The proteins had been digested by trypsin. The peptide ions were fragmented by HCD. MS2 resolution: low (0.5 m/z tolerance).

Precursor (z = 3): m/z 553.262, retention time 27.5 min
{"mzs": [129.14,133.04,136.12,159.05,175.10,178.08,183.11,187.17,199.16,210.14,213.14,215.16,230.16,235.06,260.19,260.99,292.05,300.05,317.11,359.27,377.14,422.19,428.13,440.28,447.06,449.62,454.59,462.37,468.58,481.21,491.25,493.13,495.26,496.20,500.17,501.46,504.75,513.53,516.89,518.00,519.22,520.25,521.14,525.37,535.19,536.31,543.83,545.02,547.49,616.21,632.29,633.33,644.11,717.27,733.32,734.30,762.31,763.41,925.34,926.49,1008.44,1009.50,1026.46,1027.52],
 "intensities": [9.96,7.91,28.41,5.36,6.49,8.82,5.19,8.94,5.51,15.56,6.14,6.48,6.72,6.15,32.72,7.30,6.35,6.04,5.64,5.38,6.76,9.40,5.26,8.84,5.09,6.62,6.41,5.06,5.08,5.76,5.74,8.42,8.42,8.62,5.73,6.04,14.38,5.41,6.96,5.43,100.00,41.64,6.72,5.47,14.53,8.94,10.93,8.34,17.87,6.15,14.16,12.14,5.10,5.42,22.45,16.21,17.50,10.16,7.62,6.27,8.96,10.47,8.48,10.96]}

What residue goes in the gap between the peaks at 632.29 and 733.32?
It works out to 101.03, which fits threonine (T) (residue mass 101.05).

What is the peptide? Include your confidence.
1. FGAKNDEYTLPC[Carbamidomethyl]SR | 99%

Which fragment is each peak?
136.12: Imm-Y; 175.10: y1; 187.17: b2-H2O; 422.19: y3; 500.17: b5-H2O; 519.22: y4; 520.25: y4 13C; 547.49: p-H2O^3; 616.21: b6-NH3; 632.29: y5; 733.32: y6; 762.31: b7; 763.41: b7 13C; 925.34: b8; 1008.44: b9-H2O or y8-NH3; 1026.46: b9

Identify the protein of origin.
Adhesion G protein-coupled receptor F1 (ADGRF1, A0A4X1V3F9), residues 281 to 294 (not unique: other genes encoding it, 13).

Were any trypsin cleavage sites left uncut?
Cleavage did not occur after K4; the total is 1.